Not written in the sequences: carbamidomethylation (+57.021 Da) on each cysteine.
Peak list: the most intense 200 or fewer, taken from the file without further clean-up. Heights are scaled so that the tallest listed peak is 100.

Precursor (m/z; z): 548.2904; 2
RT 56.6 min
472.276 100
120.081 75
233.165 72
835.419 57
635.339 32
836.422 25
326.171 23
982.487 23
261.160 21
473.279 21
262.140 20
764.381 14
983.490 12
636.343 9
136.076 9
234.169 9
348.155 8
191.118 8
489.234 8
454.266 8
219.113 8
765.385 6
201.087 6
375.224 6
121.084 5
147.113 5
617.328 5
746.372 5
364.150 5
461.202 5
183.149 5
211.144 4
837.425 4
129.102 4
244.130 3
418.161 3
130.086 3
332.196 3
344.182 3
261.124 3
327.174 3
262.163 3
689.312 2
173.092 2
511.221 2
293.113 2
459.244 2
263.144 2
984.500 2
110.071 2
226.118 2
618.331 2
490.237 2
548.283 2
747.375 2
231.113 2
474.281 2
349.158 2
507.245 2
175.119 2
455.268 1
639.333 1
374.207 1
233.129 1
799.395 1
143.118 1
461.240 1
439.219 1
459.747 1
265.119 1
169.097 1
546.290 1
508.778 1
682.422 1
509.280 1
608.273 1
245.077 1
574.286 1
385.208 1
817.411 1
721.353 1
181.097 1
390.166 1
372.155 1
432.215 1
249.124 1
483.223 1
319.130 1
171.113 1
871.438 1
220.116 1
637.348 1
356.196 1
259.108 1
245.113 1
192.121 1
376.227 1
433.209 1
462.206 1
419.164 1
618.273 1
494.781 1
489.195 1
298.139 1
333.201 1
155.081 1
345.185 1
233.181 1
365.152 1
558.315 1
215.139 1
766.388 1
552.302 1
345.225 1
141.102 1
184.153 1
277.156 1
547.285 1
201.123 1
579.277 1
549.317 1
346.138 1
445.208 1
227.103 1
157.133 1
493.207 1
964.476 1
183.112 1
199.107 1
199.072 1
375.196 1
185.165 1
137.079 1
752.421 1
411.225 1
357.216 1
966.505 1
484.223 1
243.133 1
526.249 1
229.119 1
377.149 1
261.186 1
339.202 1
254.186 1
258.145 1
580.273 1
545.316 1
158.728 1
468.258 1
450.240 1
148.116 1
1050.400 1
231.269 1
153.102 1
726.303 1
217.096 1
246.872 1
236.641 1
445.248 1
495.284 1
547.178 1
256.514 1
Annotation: 120.081 imm(F); 121.084 imm(F) 13C; 129.102 y1-H2O; 130.086 y1-NH3; 136.076 imm(Y); 137.079 imm(Y) 13C; 147.113 y1; 148.116 y1 13C; 173.092 internal-AE-CO; 183.149 internal-PL-CO; 184.153 internal-PL-CO 13C; 191.118 internal-FA-CO; 192.121 internal-FA-CO 13C; 201.087 internal-AE; 201.123 internal-LD-CO; 211.144 internal-PL; 219.113 internal-FA; 220.116 internal-FA 13C; 229.119 internal-LD; 233.129 internal-YP-CO; 233.165 a2; 234.169 a2 13C; 236.641 y4^2; 244.130 y2-H2O; 245.113 y2-NH3; 261.124 internal-YP; 261.160 b2; 262.140 y2; 262.163 b2 13C; 263.144 y2 13C; 265.119 internal-EY-CO; 293.113 internal-EY; 326.171 internal-PLD; 327.174 internal-PLD 13C; 332.196 b3; 333.201 b3 13C; 346.138 internal-AEY-H2O; 348.155 internal-FAE; 349.158 internal-FAE 13C; 357.216 y3-H2O; 364.150 internal-AEY; 365.152 internal-AEY 13C; 372.155 internal-EYP-H2O; 374.207 internal-YPL; 375.224 y3; 376.227 y3 13C; 390.166 internal-EYP; 454.266 y4-H2O; 455.268 y4-H2O 13C; 461.202 internal-AEYP; 461.240 b4; 462.206 internal-AEYP 13C; 472.276 y4; 473.279 y4 13C; 474.281 y4 13C2; 489.234 internal-YPLD; 490.237 internal-YPLD 13C; 511.221 internal-FAEY; 617.328 y5-H2O; 618.331 y5-H2O 13C; 635.339 y5; 636.343 y5 13C; 637.348 y5 13C2; 721.353 b6; 746.372 y6-H2O; 747.375 y6-H2O 13C; 764.381 y6; 765.385 y6 13C; 766.388 y6 13C2; 817.411 y7-H2O; 835.419 y7; 836.422 y7 13C; 837.425 y7 13C2; 964.476 y8-H2O; 982.487 y8; 983.490 y8 13C; 984.500 y8 13C2
First choice: IFAEYPLDK (confident)
Mass error: +1.3 ppm
Explained intensity: 90%
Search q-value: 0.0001
Organism: Dehalobacter restrictus
Observed mass: 1094.566 Da

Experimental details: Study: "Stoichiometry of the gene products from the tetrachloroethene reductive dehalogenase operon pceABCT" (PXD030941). The origin of the sample is Dehalobacter restrictus. Protein digestion was performed with trypsin. The fragmentation method was HCD, and the measurements were made on Orbitrap Exploris 480.